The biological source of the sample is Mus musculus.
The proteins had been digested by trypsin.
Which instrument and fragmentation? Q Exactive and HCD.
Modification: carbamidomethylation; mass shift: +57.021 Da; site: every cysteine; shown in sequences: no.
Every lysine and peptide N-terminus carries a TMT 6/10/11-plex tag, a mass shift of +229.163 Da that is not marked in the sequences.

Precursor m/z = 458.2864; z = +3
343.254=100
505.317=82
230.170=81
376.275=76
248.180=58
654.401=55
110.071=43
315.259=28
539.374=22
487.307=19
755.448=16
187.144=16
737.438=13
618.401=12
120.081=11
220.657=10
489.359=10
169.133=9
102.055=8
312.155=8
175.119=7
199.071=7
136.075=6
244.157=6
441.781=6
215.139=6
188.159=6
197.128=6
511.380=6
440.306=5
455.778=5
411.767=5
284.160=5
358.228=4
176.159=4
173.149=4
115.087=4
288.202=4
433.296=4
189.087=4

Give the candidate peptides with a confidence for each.
- IPVDTLEK 0.99

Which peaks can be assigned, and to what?
102.055 imm E
169.133 internal PV-CO
187.144 internal TL-CO
197.128 internal PV
215.139 internal TL
230.170 tag ion
244.157 y2-H2O^2+
312.155 internal PVD
315.259 a1
343.254 b1
376.275 y1
440.306 b2
487.307 y2-H2O
505.317 y2
511.380 a3
539.374 b3
618.401 y3
654.401 b4
737.438 b5-H2O
755.448 b5

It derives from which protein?
Complex I assembly factor ACAD9, mitochondrial (Acad9, Q8JZN5), residues 97 to 104.

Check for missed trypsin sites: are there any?
No missed sites.

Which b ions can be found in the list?
b1, b2, b3, b4 and b5.